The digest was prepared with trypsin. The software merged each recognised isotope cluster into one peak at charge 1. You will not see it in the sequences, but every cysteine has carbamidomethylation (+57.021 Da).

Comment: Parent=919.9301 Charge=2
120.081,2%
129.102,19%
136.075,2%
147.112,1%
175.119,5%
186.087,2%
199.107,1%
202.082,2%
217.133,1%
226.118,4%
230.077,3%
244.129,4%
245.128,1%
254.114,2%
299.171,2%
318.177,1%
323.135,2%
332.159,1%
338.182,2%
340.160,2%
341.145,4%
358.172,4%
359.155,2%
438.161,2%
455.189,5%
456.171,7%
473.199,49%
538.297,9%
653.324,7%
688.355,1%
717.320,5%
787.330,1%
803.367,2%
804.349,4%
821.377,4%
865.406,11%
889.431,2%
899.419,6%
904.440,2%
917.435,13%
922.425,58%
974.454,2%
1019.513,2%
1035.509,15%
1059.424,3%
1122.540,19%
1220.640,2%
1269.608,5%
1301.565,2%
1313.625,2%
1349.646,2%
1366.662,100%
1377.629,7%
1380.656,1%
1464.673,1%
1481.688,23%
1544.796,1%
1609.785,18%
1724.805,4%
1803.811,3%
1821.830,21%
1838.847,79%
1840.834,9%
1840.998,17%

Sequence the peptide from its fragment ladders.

Precursor neutral mass is 1837.846 Da (m/z 919.9301, charge state 2+).

y fragments, read from the C-terminus, starting with one water and one proton (19.018):
y1 175.119: +156.101 = R
y2 338.182: +163.063 = Y
y4 538.297: +200.115 = perhaps L/I + S, or T + V (order unknown)
y5 653.324: +115.027 = D
y7 865.406: +212.082 = perhaps D + P (order unknown)
y8 922.425: +57.019 = G
y9 1035.509: +113.084 = L/I
y10 1122.540: +87.031 = S
y11 1269.608: +147.068 = F
y12 1366.662: +97.054 = P
y13 1481.688: +115.026 = D
y14 1609.785: +128.097 = K
y15 1724.805: +115.020 = D
MH+ minus the last y ion: 114.05 = N

b ions, from the N-terminus, starting at a proton (1.007):
b2 230.077: +229.070 = perhaps D + N (order unknown)
b3 358.172: +128.095 = K
b4 473.199: +115.027 = D
b6 717.320: +244.121 = perhaps F + P, or L/I + M (order unknown)
b7 804.349: +87.029 = S
b8 917.435: +113.086 = L/I
b9 974.454: +57.019 = G
b? 1301.565: +327.111 = a gap, left open

Result: NDKDPFSLG<gap 212.082>D<gap 200.115>YR, incomplete where a mass is shown. L is written for L/I.

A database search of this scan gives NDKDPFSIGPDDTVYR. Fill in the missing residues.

212.082: PD, 212.080 by calculation
200.115: TV, 200.116 by calculation
Peptide mass: 1837.848 Da (calculated).

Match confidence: near certain, 99%
Identified fragments: 120.081 is imm(F); 136.075 is imm(Y); 175.119 is y1; 202.082 is a2; 217.133 is PF-CO internal; 230.077 is b2; 244.129 is DK internal; 245.128 is PF internal; 332.159 is PFS internal; 338.182 is y2; 340.160 is b3-H2O; 341.145 is b3-NH3; 358.172 is b3; 359.155 is DKD internal; 455.189 is b4-H2O; 456.171 is b4-NH3; 473.199 is b4; 538.297 is y4; 653.324 is y5; 717.320 is b6; 787.330 is b7-NH3; 804.349 is b7; 865.406 is y7; 899.419 is b8-H2O; 917.435 is b8; 922.425 is y8; 974.454 is b9; 1035.509 is y9; 1122.540 is y10; 1269.608 is y11; 1301.565 is b12; 1349.646 is y12-NH3; 1366.662 is y12; 1464.673 is y13-NH3; 1481.688 is y13; 1609.785 is y14; 1724.805 is y15; 1838.847 is precursor